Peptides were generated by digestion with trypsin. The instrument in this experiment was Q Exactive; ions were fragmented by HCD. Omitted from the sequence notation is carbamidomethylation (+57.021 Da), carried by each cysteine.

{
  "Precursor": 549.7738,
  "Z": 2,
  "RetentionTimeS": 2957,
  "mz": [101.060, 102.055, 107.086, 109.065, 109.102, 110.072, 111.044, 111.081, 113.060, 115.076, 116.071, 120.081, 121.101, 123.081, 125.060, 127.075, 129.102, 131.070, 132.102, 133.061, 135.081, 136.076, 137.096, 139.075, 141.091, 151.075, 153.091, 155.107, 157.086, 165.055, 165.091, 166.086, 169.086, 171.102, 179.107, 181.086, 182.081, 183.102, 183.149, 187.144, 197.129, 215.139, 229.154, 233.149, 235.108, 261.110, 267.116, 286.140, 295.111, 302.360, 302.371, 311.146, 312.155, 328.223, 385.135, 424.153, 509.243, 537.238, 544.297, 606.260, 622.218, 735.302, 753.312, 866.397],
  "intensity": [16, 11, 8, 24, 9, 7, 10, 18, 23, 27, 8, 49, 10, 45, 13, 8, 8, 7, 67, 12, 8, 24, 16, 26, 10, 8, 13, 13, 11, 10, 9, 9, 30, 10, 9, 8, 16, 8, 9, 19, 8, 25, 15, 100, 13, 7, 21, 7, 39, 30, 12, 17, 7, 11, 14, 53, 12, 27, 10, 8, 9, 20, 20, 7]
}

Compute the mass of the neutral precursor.
Neutral mass = 2 × (m/z − 1.00728) = 1097.533 Da.

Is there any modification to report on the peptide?
Yes, this peptide has oxidation on M1.

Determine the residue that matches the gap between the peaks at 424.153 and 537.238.
Observed difference: 113.085. Matching residue: leucine or isoleucine (L/I). Residue mass: 113.084.

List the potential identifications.
M(ox)FEISELTL 99%

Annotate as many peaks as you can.
immonium E at 102.055; immonium F at 120.081; y1 at 132.102; y2-H2O at 215.139; y2 at 233.149; a2 at 267.116; b2 at 295.111; y3-H2O at 328.223; b3 at 424.153; a4 at 509.243; b4 at 537.238; y5-H2O at 544.297; b5-H2O at 606.260; b6-H2O at 735.302; b6 at 753.312; b7 at 866.397

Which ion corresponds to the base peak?
Assignment for m/z 233.149: y2, i.e. the last 2 residues (TL), charge 1+.